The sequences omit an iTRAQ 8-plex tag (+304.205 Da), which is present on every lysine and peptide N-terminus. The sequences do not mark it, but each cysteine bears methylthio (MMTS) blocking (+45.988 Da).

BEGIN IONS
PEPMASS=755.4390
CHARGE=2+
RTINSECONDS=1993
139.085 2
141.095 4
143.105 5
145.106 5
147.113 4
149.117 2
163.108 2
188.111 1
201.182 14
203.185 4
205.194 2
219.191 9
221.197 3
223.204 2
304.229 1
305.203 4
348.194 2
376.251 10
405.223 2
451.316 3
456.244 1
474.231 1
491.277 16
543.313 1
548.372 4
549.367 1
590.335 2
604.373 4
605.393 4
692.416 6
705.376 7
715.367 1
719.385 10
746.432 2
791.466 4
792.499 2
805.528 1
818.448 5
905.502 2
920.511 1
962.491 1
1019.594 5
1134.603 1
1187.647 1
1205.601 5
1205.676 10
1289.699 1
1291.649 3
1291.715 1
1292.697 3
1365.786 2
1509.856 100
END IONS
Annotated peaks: y1+ +K = 451.316, y2+ +P = 548.372, y3+ +G = 605.393, y4+ +S = 692.416, y7+ +VDI = 1019.594, b1+ +A = 376.251, b2+ +D = 491.277, b3+ +V = 590.335, b4+ +D = 705.376, b5+ +I = 818.448, b6+ +S = 905.502, b7+ +G = 962.491, precursor-H2O++ = 746.432
Leading candidate: ADVDISGPK
P(correct): 0.75
Alternatives: other, probability 0.25
Neutral mass: 1508.863 Da

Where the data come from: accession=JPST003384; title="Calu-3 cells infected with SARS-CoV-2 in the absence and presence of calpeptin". The biological material was derived from Homo sapiens. Protein cleavage by trypsin. MS used: TripleTOF 5600.